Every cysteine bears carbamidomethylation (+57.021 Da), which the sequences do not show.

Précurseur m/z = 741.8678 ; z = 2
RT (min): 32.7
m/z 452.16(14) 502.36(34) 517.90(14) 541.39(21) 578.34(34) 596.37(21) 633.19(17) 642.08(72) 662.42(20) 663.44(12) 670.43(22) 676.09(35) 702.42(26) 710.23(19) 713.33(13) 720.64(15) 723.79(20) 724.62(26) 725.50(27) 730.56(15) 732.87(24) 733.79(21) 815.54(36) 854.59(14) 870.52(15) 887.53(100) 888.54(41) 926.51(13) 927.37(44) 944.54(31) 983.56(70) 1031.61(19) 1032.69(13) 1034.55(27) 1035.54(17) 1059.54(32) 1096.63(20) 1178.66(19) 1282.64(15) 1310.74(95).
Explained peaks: 452.16 is y4 | 517.90 is y9²⁺ | 578.34 is b5-H2O | 596.37 is b5 | 642.08 is y11²⁺ | 662.42 is y6 | 676.09 is b12²⁺ | 732.87 is prec-H2O²⁺ | 870.52 is y8-NH3 | 887.53 is y8 | 888.54 is y8 isotope | 1031.61 is b9 | 1032.69 is b9 isotope | 1034.55 is y9 | 1035.54 is y9 isotope | 1178.66 is b10 | 1282.64 is y11
Peptide matches:
- TVTFM(ox)PKPLFGDN 0.99
Modifications: oxidation on M5; Precursor error: -0.9 ppm; Bond coverage: 7 of 12; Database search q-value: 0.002; From protein: Glutamine synthetase (glnA1, P9WN39); Position in protein: 259-271; Peptide ends: one end was not made by the enzyme

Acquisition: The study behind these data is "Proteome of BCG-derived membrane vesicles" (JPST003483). This one is from Mycobacterium tuberculosis variant bovis BCG. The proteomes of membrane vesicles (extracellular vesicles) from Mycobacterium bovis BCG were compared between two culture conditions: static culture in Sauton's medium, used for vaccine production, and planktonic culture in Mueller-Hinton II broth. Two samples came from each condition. Sample details: strain: BCG; material: membrane vesicles; extract: SDS-PAGE in-gel tryptic digest. The protease here was trypsin. The spectra were recorded on LTQ Orbitrap Velos Pro. Expect fragment mass errors of up to 0.5 m/z.